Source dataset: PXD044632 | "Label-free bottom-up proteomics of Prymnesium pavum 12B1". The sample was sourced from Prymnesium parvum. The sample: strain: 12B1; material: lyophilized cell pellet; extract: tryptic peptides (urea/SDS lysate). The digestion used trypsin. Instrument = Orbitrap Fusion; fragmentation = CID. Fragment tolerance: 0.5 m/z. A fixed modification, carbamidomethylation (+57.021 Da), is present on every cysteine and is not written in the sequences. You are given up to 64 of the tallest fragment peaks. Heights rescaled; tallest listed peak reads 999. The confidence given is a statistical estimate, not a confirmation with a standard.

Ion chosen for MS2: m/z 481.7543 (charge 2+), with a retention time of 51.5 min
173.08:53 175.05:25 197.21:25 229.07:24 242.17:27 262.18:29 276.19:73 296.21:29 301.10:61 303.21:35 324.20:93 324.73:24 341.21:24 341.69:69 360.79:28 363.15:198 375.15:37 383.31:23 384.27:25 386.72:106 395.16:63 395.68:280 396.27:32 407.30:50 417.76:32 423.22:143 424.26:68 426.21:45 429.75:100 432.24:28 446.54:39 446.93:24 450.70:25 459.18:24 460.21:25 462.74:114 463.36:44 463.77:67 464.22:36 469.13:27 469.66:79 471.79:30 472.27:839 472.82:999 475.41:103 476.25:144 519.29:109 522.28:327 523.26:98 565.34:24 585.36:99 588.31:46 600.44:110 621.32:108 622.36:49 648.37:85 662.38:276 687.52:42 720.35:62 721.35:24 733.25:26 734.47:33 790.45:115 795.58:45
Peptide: TAQWLSTR (0.99)
Modifications: none
Calculated monoisotopic mass: 961.4981 Da
Share of listed intensity explained: 40%
Backbone bonds with an ion: 6 of 7
Species: Prymnesium parvum
Measured neutral mass: 961.494 Da
Peak identities: 173.08 b2, 175.05 y1, 276.19 y2, 301.10 b3, 363.15 y3, 386.72 y6-H2O^2+, 395.68 y6^2+, 472.82 p-H2O^2+, 476.25 y4, 600.44 b5, 662.38 y5, 790.45 y6